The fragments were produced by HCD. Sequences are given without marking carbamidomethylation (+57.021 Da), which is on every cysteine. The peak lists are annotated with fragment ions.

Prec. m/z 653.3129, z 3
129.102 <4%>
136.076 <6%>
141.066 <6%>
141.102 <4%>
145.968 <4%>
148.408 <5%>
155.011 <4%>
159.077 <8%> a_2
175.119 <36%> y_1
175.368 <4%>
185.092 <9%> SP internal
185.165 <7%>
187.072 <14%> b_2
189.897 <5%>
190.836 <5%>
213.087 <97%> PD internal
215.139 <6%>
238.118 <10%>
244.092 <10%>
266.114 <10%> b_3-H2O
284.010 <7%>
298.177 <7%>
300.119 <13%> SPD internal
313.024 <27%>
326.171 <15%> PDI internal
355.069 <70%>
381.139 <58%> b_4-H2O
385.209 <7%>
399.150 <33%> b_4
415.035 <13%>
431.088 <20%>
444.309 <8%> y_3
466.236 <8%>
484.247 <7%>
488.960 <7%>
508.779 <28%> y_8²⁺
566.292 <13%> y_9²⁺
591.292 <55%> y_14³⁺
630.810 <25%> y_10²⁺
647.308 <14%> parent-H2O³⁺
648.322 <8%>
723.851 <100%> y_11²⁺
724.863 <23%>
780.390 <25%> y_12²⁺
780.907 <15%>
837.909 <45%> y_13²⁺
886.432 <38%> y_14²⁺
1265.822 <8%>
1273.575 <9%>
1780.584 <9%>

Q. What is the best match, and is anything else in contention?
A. [Acetyl]-GSPDIWEDEKAEDLRR - 0.99